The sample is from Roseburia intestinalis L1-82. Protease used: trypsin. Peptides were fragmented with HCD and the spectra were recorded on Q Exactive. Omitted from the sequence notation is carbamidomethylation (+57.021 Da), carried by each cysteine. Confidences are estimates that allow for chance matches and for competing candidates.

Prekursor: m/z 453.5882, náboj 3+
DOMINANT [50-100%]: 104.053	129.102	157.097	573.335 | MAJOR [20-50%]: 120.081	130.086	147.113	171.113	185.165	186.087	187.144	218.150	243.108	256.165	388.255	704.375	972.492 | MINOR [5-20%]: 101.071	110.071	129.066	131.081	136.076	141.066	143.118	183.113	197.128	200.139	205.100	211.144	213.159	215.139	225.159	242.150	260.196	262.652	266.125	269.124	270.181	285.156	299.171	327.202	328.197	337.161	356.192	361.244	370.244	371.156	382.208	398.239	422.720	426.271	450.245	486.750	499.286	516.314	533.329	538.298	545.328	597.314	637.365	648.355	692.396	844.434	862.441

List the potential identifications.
{"VGVIGAGTMGQGIAK": "99%"}

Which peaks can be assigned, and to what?
147.113 y1 | 218.150 y2 | 388.255 y4 | 516.314 y5 | 573.335 y6 | 704.375 y7 | 862.441 y9 | 157.097 b2 | 256.165 b3 | 426.271 b5 | 130.086 y1-NH3 | 200.139 y2-H2O | 370.244 y4-H2O | 499.286 y5-NH3 | 844.434 y9-H2O | 422.720 y9-H2O++ | 972.492 y11-H2O | 486.750 y11-H2O++ | 637.365 b8-H2O | 129.102 a2 | 129.066 internal GA | 143.118 internal IG-CO | 171.113 internal IG | 185.165 internal VI-CO | 186.087 internal GQ | 213.159 internal VI | 242.150 internal IGA | 243.108 internal GQG | 270.181 internal GVI | 299.171 internal QGI | 327.202 internal GVIG | 356.192 internal GQGI | 101.071 immonium Q | 104.053 immonium M

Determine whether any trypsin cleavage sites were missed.
There are none.

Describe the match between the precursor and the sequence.
+2.9 ppm, based on a calculated m/z of 453.5869.